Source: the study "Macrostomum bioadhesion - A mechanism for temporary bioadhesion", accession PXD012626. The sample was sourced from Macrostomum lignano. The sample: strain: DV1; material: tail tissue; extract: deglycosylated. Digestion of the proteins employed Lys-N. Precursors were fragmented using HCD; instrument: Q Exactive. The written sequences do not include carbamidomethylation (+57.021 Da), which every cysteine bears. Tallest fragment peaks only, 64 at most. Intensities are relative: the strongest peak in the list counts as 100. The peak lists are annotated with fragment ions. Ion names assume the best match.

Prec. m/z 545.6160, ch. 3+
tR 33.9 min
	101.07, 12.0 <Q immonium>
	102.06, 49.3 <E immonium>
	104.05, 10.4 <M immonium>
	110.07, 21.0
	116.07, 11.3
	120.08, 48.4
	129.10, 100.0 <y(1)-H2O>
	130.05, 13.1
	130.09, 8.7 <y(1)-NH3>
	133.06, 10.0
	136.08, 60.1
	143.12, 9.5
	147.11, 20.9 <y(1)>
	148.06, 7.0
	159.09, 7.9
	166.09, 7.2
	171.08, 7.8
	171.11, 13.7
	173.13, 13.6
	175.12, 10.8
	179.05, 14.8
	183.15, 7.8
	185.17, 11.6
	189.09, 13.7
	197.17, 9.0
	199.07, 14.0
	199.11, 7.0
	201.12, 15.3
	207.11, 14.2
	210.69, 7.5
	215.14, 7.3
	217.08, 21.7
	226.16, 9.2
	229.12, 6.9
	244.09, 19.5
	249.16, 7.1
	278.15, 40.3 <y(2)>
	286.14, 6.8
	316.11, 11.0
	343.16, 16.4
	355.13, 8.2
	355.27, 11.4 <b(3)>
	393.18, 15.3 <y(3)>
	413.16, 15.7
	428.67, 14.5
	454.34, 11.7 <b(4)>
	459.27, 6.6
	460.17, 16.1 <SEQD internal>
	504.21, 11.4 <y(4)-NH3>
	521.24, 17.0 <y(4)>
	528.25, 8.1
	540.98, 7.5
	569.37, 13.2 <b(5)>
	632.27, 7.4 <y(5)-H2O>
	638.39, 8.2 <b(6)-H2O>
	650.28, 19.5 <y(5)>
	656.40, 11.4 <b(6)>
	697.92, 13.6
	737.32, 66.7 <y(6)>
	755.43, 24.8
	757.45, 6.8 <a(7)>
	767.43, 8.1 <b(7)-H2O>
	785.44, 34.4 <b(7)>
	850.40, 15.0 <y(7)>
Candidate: KLLVDSELSEQDMK
ID confidence: 99%
Molecular formula: C69H119N17O26S
Calculated mass: 1633.8233 Da
Error: +1.8 ppm
Matched intensity: 48%
Backbone bonds with an ion: 11 of 13
Precursor neutral mass: 1633.826 Da
Order taken from the database: K1-L3